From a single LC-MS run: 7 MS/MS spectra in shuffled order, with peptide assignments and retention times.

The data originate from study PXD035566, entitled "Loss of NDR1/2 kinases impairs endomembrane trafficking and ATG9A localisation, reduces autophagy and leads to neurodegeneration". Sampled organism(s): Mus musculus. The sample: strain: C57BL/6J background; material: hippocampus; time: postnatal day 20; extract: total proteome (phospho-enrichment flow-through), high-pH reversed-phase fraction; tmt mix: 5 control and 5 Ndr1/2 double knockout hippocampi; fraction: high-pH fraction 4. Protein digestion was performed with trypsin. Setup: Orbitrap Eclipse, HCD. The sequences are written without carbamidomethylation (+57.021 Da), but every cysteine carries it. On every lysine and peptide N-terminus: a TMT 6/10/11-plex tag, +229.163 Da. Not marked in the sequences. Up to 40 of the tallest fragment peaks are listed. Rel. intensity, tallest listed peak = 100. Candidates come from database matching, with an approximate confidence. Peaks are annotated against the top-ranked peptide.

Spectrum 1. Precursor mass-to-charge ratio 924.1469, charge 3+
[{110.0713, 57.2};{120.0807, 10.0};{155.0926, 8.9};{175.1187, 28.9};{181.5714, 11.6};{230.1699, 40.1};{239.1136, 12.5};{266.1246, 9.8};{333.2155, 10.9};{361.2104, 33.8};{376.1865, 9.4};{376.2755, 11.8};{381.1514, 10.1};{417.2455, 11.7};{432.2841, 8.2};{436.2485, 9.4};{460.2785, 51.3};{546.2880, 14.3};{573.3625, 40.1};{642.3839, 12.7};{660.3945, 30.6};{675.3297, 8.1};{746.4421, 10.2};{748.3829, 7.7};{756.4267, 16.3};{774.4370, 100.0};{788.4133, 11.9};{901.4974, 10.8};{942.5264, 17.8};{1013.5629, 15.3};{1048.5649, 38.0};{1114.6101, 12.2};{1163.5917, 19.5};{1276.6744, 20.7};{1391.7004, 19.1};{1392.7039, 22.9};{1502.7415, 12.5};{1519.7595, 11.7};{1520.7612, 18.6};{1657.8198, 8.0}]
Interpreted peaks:
y1 +R: 175.1187
y3 +IE: 417.2455
y4 +E: 546.2880
y5 +E: 675.3297
y6 +I: 788.4133
y7 +L: 901.4974
y8 +F: 1048.5649
y9 +D: 1163.5917
y10 +I: 1276.6744
y11 +D: 1391.7004
y12 +Q: 1519.7595
b1 +M: 361.2104
b2 +V: 460.2785
b3 +I: 573.3625
b4 +S: 660.3945
b5 +N: 774.4370
b7 +PA: 942.5264
b8 +A: 1013.5629
b9 +T: 1114.6101
y12-17: 1502.7415
b4-18: 642.3839
b5-18: 756.4267
a1: 333.2155
a2: 432.2841
a5: 746.4421
TH internal: 239.1136
HQ internal: 266.1246
IDF internal: 376.1865
HQD internal: 381.1514
Imm-H: 110.0713
Imm-F: 120.0807
cleaved tag: 230.1699
y11 isotope: 1392.7039
y12 isotope: 1520.7612
Possible identities:
1. MVISNPAATHQDIDFLIEEIER, probability 99%
Retention time: 153.7 min

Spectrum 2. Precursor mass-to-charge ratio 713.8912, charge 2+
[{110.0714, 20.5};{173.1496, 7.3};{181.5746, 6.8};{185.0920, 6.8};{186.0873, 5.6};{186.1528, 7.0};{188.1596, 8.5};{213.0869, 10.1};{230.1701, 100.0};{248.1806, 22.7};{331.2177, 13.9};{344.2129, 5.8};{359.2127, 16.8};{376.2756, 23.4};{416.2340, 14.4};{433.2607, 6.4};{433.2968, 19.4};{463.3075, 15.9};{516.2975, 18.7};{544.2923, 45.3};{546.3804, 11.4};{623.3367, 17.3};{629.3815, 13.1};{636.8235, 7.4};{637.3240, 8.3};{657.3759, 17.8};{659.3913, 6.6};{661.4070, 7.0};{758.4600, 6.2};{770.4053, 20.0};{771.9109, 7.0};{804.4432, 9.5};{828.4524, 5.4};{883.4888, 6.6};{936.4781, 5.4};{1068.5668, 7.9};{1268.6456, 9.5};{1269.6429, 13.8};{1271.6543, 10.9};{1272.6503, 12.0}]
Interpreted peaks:
y1 +K: 376.2756
y2 +S: 463.3075
y3 +C: 623.3367
y4 +F: 770.4053
y5 +I: 883.4888
y7 +GQ: 1068.5668
b1 +E: 359.2127
b2 +G: 416.2340
b3 +Q: 544.2923
b4 +I: 657.3759
b5 +F: 804.4432
a1: 331.2177
a3: 516.2975
a4: 629.3815
cleaved tag: 230.1701
Possible identities:
1. EGQIFCSK, probability 99%
Retention time: 63.7 min

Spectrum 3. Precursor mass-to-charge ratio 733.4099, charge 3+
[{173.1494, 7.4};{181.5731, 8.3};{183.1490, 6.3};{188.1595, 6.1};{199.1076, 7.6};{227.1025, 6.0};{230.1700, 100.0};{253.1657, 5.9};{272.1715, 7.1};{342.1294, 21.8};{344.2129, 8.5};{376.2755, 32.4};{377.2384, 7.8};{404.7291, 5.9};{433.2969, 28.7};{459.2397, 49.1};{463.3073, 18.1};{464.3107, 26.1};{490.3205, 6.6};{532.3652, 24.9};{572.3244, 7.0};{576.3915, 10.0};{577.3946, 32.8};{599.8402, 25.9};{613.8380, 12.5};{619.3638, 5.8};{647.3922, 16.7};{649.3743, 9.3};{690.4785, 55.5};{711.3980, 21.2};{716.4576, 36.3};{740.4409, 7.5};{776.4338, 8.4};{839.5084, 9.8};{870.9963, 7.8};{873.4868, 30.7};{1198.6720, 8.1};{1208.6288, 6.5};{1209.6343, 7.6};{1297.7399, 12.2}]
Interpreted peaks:
y1 +K: 376.2755
y2 +G: 433.2969
y3 +V: 532.3652
y4 +D: 647.3922
y5 +E: 776.4338
y6 +P: 873.4868
b1 +N: 344.2129
b2 +D: 459.2397
b3 +I: 572.3244
b9^2+: 613.8380
b4-17: 711.3980
b5-17^2+: 404.7291
b9-17: 1209.6343
PED internal: 342.1294
cleaved tag: 230.1700
Possible identities:
1. NDIRPLSNSVPEDVGK, probability 99%
Retention time: 71.5 min

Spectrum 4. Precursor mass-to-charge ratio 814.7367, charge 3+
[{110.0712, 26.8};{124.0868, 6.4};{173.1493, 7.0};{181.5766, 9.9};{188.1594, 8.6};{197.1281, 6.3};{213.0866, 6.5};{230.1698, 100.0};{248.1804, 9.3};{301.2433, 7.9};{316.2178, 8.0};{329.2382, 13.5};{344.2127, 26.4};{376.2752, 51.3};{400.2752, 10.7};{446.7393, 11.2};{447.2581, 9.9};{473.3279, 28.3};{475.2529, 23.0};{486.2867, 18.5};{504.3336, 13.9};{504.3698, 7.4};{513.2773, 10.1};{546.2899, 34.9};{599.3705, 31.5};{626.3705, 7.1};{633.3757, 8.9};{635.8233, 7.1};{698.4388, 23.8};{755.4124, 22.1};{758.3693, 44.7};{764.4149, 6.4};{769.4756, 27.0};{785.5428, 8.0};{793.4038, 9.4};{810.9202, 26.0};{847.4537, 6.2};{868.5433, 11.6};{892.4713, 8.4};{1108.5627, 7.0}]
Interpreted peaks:
y1 +K: 376.2752
y2 +Q: 504.3336
y3 +E: 633.3757
y4 +M: 764.4149
b1 +N: 344.2127
b2 +M: 475.2529
b3 +A: 546.2899
b5 +PD: 758.3693
b9^2+: 635.8233
y5-64: 847.4537
y7-64: 1108.5627
a1: 316.2178
a2: 447.2581
precursor-64^3+: 793.4038
DLRQ internal: 513.2773
cleaved tag: 230.1698
Possible identities:
1. NMAPDLRQDFNM[+15.9949]MEQK, probability 90%
2. NMAPDLRQDFNMM[+15.9949]EQK, probability 5%
These differ only in where the modification sits.
Retention time: 94.8 min

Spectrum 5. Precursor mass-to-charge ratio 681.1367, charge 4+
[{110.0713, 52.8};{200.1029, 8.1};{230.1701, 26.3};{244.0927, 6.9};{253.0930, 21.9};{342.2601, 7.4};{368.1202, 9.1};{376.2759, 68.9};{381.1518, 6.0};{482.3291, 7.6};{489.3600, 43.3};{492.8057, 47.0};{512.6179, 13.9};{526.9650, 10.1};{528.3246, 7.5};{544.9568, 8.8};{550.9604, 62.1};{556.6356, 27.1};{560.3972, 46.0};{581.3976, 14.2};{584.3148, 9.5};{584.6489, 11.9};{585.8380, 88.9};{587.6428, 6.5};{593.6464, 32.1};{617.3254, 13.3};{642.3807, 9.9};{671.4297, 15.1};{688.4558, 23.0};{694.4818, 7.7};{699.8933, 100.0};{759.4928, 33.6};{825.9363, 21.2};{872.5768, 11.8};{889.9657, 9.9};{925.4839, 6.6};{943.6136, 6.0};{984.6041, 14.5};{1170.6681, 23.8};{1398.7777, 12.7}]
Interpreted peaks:
y1 +K: 376.2759
y2 +I: 489.3600
y3 +A: 560.3972
y4 +Q: 688.4558
y5 +A: 759.4928
y6 +L: 872.5768
y7 +A: 943.6136
b7: 984.6041
b7^2+: 492.8057
b8^2+ +A: 528.3246
b9 +D: 1170.6681
b9^2+: 585.8380
b10^2+ +I: 642.3807
b11 +D: 1398.7777
b11^2+: 699.8933
b12^3+ +H: 512.6179
b13^2+ +D: 825.9363
b13^3+: 550.9604
b14^2+ +Q: 889.9657
b14^3+: 593.6464
b15^2+ +A: 925.4839
b15^3+: 617.3254
y4-17: 671.4297
b2-17: 482.3291
b3-17: 581.3976
b4-17: 694.4818
QA internal: 200.1029
DQ internal: 244.0927
DH internal: 253.0930
DHD internal: 368.1202
HDQ internal: 381.1518
Imm-H: 110.0713
cleaved tag: 230.1701
Possible identities:
1. RIVITGDADIDHDQALAQAIK, probability 99%
Retention time: 92.7 min

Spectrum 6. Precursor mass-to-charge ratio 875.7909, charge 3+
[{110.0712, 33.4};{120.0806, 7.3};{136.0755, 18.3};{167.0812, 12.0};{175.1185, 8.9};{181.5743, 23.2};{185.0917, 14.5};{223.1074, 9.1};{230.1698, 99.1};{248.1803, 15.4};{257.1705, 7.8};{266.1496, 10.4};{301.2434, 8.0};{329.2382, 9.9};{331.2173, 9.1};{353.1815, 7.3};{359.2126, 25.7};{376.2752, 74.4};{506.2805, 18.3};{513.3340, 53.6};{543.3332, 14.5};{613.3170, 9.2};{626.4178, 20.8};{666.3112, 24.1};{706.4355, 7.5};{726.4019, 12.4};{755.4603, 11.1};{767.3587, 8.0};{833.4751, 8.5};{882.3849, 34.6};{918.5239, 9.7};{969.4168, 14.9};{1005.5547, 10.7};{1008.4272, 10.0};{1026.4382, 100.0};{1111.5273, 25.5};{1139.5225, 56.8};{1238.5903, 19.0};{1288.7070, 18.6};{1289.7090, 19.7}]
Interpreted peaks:
y1 +K: 376.2752
y2 +H: 513.3340
y2^2+: 257.1705
y3 +L: 626.4178
y4 +E: 755.4603
y5 +Y: 918.5239
y6 +S: 1005.5547
y9 +PSV: 1288.7070
b1 +E: 359.2126
b2 +F: 506.2805
b3 +C: 666.3112
b4 +T: 767.3587
b5 +D: 882.3849
b6 +S: 969.4168
b7 +G: 1026.4382
b8 +L: 1139.5225
b9 +V: 1238.5903
b7-18: 1008.4272
a1: 331.2173
a8: 1111.5273
PS-18 internal: 167.0812
PS internal: 185.0917
Imm-H: 110.0712
Imm-F: 120.0806
Imm-Y: 136.0755
cleaved tag: 230.1698
y9 isotope: 1289.7090
Possible identities:
1. EFCTDSGLVVPSVSYELHK, probability 99%
Retention time: 113.4 min

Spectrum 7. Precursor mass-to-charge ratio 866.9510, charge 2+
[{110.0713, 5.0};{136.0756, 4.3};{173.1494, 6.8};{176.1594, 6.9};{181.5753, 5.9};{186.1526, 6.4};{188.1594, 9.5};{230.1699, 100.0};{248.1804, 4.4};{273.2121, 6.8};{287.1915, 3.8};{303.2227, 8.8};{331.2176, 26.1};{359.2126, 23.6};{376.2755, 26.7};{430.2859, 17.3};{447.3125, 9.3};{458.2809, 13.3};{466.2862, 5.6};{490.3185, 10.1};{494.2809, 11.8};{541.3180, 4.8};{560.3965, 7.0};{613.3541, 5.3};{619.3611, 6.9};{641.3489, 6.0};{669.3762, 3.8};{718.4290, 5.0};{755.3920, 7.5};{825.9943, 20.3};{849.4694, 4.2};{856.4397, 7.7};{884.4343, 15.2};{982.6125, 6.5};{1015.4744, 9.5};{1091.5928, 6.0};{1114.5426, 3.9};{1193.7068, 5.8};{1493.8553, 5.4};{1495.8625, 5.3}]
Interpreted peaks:
y1 +K: 376.2755
y2 +N: 490.3185
y3 +E: 619.3611
y4 +V: 718.4290
y5 +M: 849.4694
b1 +T: 331.2176
b2 +Y: 494.2809
b3 +F: 641.3489
b4 +N: 755.3920
b5 +E: 884.4343
b6 +M: 1015.4744
b7 +V: 1114.5426
a1: 303.2227
a2: 466.2862
a3: 613.3541
a5: 856.4397
Imm-Y: 136.0756
cleaved tag: 230.1699
Possible identities:
1. TYFNEMVENK, probability 99%
Retention time: 93.9 min